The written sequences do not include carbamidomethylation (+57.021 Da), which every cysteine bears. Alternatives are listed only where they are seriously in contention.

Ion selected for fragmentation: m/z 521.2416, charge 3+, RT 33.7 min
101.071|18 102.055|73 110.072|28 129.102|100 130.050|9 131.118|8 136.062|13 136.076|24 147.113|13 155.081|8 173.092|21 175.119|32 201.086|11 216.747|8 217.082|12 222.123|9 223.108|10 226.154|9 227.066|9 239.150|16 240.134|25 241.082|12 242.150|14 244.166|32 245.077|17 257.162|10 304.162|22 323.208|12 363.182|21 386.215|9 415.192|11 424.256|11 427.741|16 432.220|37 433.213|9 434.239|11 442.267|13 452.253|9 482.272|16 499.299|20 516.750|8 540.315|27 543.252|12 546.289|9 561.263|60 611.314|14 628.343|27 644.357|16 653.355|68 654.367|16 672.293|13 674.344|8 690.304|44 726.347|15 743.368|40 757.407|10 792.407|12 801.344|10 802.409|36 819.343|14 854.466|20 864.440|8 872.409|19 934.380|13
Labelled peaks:
y(1)+ +R	175.119
y(2)+ +E	304.162
y(3)+ +Q	432.220
y(4)+ +E	561.263
y(5)+ +E	690.304
y(6)+ +E	819.343
y(7)+ +D	934.380
b(3)+ +QRT	386.215
b(4)+ +L	499.299
b(5)+ +E	628.343
b(6)+ +D	743.368
b(7)+ +E	872.409
y(3)-NH3+	415.192
y(4)-H2O+	543.252
y(5)-H2O+	672.293
y(6)-H2O+	801.344
b(4)-NH3+	482.272
b(5)-NH3+	611.314
b(6)-NH3+	726.347
b(6)-H2O++	363.182
a(1)+	101.071
imm. E	102.055
Proposed sequence: QRTLEDEEEQER (near certain)
Formula: C61H100N20O28
Share of listed intensity explained: 42%
Backbone bonds with an ion: 9 of 11
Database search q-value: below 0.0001
Species: Mus musculus
Neutral mass: 1560.703 Da
Residues whose order the peaks leave open: Q1-T3

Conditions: Species of origin: Mus musculus. Recorded for this sample: genotype: wild type; health: healthy. Digestion: trypsin. Instrument and fragmentation method: Q Exactive HF-X, HCD.